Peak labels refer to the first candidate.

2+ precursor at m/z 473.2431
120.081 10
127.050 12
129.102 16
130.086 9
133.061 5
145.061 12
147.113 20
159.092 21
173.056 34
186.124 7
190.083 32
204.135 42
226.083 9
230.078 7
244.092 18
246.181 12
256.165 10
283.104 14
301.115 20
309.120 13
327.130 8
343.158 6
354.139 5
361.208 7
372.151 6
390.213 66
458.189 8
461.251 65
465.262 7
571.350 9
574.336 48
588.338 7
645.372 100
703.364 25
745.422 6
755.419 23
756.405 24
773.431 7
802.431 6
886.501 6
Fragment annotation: y1+ +K 147.113, y2+ +G 204.135, y3+ +W 390.213, y4+ +A 461.251, y5+ +L 574.336, y6+ +A 645.372, y7+ +Q 773.431, b2+ +GN(deam) 173.056, b3+ +Q 301.115, b4+ +A 372.151, y1-H2O+ 129.102, y1-NH3+ 130.086, y2-H2O+ 186.124, y7-NH3+ 756.405, b3-H2O+ 283.104, b4-H2O+ 354.139, a2+ 145.061, int(N(deam)Q) 244.092, int(ALA) 256.165, immonium W 159.092
Peptide: GN(deam)QALAWGK (probable, 95%)
Chemical formula: C42H64N12O13
Calculated monoisotopic mass: 944.4716 Da
Error: +0.1 ppm
Backbone bonds with an ion: 7 of 8
Protein match: Stress-induced-phosphoprotein 1 (LOC113497453, A0A7E5VWU5)
Organism: Trichoplusia ni
Precursor neutral mass: 944.472 Da
Residues the ladder does not order: G1-N2

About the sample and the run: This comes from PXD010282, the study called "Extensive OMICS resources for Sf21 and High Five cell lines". The study's record names Spodoptera frugiperda and Trichoplusia ni. Sample conditions: strain: High Five; material: cells; extract: tryptic peptides, high pH reversed-phase prefractionated; method: MaxQuant Andromeda peak list, HCD FTMS. Enzymatic digestion was performed using trypsin. Note that fragments of known charge are reported as if singly charged.